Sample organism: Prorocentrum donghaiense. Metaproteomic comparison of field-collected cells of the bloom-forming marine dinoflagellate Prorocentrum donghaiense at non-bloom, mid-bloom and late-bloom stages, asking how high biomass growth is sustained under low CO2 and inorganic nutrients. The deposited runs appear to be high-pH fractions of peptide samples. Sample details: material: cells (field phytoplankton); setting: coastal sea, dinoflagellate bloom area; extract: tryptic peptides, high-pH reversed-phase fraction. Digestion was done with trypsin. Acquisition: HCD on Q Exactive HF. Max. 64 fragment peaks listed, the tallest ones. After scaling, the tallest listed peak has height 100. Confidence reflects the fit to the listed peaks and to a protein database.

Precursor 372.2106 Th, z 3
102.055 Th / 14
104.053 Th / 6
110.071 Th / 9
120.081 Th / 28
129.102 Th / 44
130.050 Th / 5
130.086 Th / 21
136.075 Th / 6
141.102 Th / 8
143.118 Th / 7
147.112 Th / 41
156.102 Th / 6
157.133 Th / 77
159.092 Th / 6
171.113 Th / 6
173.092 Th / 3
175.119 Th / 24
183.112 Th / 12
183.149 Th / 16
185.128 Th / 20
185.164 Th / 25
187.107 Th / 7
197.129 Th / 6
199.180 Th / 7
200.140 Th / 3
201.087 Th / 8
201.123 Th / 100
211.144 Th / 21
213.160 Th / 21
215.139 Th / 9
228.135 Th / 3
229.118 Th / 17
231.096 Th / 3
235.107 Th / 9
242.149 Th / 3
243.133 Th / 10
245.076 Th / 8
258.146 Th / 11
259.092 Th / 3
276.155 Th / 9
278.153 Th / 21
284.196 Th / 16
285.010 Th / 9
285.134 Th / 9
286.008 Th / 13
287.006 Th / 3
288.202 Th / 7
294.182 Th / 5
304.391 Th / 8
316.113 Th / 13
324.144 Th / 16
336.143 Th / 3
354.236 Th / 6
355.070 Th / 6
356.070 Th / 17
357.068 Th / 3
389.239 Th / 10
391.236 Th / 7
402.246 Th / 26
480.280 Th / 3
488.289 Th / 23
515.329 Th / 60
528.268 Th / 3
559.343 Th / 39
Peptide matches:
* VLAEDVPLMK: more likely than not
* IVAEDVPLMK: less likely
The evidence is split between these peptides.
Labelled peaks for the first candidate:
- 147.112: y1
- 278.153: y2
- 391.236: y3
- 488.289: y4
- 294.182: y5++
- 213.160: b2
- 284.196: b3
- 528.268: b5
- 129.102: y1-H2O
- 130.086: y1-NH3
- 185.164: a2
- 102.055: immonium E
- 104.053: immonium M